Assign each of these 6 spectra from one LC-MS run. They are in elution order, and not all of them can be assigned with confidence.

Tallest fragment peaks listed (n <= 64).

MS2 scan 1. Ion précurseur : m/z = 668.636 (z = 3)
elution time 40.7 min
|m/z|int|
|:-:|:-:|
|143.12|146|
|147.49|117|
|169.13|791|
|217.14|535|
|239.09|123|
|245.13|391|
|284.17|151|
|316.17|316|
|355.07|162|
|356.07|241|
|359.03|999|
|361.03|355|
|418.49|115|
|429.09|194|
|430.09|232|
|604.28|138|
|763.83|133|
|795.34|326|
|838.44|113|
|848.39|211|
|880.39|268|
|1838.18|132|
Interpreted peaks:
217.14  a2
245.13  b2
284.17  y2
316.17  b3
795.34  y13²⁺
848.39  y15-CH4SO²⁺
880.39  y15²⁺
Best candidate: LMAVSEQM[+15.9949]AENHYAEHK
How sure: highly likely
Runners-up: none
Bonds covered: 4 of 16
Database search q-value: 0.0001
Protein match: Nucleoside diphosphate kinase (ndk, A0ABM5LXW5)
Residues whose order the peaks leave open: L1-M2, S5-E15, H16-K17

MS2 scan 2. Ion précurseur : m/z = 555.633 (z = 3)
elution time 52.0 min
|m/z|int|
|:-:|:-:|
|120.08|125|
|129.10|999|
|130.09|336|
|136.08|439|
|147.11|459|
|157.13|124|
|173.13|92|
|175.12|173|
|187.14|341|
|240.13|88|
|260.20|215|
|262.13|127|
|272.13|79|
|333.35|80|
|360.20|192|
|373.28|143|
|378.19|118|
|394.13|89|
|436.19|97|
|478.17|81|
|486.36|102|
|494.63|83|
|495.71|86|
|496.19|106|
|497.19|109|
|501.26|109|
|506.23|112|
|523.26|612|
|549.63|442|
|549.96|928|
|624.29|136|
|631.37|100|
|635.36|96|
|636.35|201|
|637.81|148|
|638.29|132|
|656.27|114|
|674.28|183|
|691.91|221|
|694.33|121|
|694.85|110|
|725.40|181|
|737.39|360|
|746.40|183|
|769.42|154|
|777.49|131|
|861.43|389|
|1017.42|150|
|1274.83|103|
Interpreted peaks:
129.10  y1-H2O
130.09  y1-NH3
136.08  Imm-Y
147.11  y1
187.14  y3²⁺
260.20  y2
373.28  y3
378.19  b7-H2O²⁺
436.19  b8-NH3²⁺
486.36  y4
549.63  parent-H2O³⁺
549.96  parent-NH3³⁺
637.81  b11-H2O²⁺
638.29  b11-NH3²⁺
725.40  y12²⁺
777.49  y6
Best candidate: QSGDKEKDYQLLLK
How sure: highly likely
Runners-up: none
Bonds covered: 6 of 13
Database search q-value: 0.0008
Protein match: YtsP (BATR1942_12555, A0ABN3ZD10)
Residues whose order the peaks leave open: Q1-S2, G3-D8, Y9-Q10

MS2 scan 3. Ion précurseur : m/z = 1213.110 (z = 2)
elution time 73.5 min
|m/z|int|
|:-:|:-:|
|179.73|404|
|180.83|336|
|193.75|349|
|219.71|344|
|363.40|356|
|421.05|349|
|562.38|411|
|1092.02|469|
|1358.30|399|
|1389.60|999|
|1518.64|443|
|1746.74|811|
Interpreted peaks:
1092.02  y19²⁺
1389.60  y12
1518.64  y13
1746.74  y15
Best candidate: NKPILLEVEPVDEDDADTEKR
How sure: about even
Runners-up: none

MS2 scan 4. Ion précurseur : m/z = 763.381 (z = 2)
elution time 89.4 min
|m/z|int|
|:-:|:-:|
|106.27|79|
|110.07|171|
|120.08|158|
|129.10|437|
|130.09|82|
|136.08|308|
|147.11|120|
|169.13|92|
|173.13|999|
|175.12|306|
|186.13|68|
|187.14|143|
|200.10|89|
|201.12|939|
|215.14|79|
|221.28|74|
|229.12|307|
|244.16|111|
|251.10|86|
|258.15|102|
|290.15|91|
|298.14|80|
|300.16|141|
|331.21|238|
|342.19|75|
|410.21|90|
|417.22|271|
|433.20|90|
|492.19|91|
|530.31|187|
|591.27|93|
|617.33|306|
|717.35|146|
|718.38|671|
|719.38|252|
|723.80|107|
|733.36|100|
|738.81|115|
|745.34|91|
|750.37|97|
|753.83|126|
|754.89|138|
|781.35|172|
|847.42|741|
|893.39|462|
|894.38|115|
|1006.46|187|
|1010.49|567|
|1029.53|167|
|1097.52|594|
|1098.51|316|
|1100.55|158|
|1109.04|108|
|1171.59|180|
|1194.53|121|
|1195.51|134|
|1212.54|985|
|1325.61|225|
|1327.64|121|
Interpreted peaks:
136.08  Imm-Y
173.13  a2
175.12  y1
201.12  b2
229.12  internal ID
251.10  internal SY
417.22  y3
530.31  y4
617.33  y5
718.38  y6
847.42  y7
1010.49  y8
1097.52  y9
1194.53  y10-H2O
1195.51  y10-NH3
1212.54  y10
Best candidate: SLIDSYETSLNQR
How sure: almost certain
Runners-up: none
Bonds covered: 10 of 12
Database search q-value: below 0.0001
Protein match: histidine kinase (BATR1942_18290, A0ABN3ZF03)
Residues whose order the peaks leave open: S1-L2, N11-Q12

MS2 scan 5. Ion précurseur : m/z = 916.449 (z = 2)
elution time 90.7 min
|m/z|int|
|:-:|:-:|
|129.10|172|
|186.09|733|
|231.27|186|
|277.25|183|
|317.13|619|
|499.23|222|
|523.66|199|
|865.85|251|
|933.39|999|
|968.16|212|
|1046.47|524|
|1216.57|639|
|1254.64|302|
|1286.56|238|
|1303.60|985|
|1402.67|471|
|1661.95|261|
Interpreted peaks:
129.10  y1-H2O
186.09  b2
317.13  b3
933.39  y8
1046.47  y9
1216.57  y11
1286.56  y12-NH3
1303.60  y12
1402.67  y13
Best candidate: GQMLVSGLIGNEDNEQK
How sure: highly likely
Runners-up: none
Bonds covered: 7 of 16
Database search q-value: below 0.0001
Protein match: Sporulation protein (BATR1942_10985, A0ABM5LZ49)
Residues whose order the peaks leave open: G1-Q2, G7-L8, G10-K17

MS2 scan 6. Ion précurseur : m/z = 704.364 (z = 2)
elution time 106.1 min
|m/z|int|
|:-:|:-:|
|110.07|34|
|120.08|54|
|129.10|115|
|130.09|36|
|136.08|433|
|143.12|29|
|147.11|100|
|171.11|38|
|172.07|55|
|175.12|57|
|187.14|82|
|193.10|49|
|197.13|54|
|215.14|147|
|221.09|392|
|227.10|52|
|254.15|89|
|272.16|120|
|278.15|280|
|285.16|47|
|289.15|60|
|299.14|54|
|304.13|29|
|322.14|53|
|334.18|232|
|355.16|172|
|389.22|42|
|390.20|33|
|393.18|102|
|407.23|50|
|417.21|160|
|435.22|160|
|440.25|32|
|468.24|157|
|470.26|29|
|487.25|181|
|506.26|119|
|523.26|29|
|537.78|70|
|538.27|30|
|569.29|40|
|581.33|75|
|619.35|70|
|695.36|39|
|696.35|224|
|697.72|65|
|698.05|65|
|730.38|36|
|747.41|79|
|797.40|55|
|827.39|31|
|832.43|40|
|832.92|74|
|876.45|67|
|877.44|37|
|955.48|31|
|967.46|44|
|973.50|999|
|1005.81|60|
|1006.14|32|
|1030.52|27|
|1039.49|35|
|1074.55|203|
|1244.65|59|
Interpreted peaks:
129.10  y1-H2O
130.09  y1-NH3
136.08  Imm-Y
143.12  internal GL-CO
147.11  y1
171.11  internal GL
187.14  internal LT-CO
193.10  a2
197.13  internal LT-H2O
215.14  internal LT
221.09  b2
227.10  internal PE
254.15  internal GLT-H2O
272.16  internal GLT
278.15  y2
334.18  b3
355.16  internal PEQ
393.18  y3
407.23  a4
417.21  b4-H2O
435.22  b4
468.24  internal PEQI
470.26  internal QIID
487.25  y8²⁺
506.26  y4
537.78  y9²⁺
581.33  internal PEQII
619.35  y5
695.36  parent-H2O²⁺
696.35  internal PEQIID
730.38  y6-NH3
747.41  y6
876.45  y7
955.48  y8-H2O
973.50  y8
1074.55  y9
1244.65  y11
Best candidate: YGLTPEQIIDMK
How sure: almost certain
Runners-up: none
Bonds covered: 11 of 11
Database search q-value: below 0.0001
Protein match: DNA polymerase I (polA, A0ABN3ZCW4)
Residues whose order the peaks leave open: none

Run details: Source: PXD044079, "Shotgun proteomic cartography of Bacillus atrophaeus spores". The biological material was derived from Bacillus atrophaeus ATCC 9372. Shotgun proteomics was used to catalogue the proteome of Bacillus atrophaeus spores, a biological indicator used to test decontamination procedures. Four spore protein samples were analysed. Spore proteins briefly migrated on SDS-PAGE, excised as a single band, trypsin digested, and analysed by LC-MS/MS on a Q Exactive HF. Cleaved with trypsin. Spectra from Q Exactive HF.